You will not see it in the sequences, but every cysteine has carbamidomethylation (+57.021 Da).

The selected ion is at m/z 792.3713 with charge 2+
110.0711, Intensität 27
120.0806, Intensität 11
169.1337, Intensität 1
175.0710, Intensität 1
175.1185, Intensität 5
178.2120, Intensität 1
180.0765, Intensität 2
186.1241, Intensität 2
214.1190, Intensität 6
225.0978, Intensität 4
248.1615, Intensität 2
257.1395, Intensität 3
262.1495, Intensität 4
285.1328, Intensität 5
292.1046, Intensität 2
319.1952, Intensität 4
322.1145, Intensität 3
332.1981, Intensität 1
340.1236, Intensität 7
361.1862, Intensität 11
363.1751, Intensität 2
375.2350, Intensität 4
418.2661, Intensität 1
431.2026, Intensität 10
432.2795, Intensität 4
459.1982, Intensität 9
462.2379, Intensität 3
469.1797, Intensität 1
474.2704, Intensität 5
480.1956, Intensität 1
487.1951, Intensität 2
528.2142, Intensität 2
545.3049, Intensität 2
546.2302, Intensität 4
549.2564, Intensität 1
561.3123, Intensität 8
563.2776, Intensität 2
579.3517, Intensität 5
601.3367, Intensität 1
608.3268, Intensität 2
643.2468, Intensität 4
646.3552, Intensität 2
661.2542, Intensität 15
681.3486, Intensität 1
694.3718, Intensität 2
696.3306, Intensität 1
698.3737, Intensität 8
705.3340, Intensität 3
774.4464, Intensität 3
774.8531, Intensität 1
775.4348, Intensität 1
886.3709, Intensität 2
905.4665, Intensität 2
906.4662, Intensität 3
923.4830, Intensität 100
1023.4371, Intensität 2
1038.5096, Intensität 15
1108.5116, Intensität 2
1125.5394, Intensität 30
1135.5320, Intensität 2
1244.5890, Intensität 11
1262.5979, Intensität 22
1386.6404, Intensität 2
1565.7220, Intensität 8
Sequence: SSFHSDPQHWLSR (firm, 99%)
PTMs: none; Formula: C70H98N22O21; Theoretical neutral mass: 1582.7277 Da; Explained intensity: 81%; Bond coverage: 10 of 12; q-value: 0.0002; Residues the ladder does not order: P7-Q8
Assignments: 110.07 imm(H); 120.08 imm(F); 175.07 b2; 175.12 y1; 225.10 internal HS; 257.14 internal FH-CO; 262.15 y2; 285.13 internal FH; 322.11 internal HSD-H2O; 340.12 internal HSD; 363.18 internal PQH; 375.24 y3; 431.20 a4; 459.20 b4; 487.20 internal FHSD; 528.21 b5-H2O; 546.23 b5; 549.26 internal PQHW; 561.31 y4; 563.28 y9++; 643.25 b6-H2O; 661.25 b6; 681.35 y5-NH3; 696.33 y11-H2O++; 698.37 y5; 705.33 y11++; 886.37 b8; 905.47 y7-H2O; 906.47 y7-NH3; 923.48 y7; 1023.44 b9; 1038.51 y8; 1108.51 y9-NH3; 1125.54 y9; 1244.59 y10-H2O; 1262.60 y10

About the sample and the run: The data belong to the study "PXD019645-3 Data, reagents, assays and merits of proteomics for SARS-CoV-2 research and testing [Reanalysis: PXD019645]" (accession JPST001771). Proteolysis was carried out with trypsin. Which instrument? Orbitrap Fusion Lumos.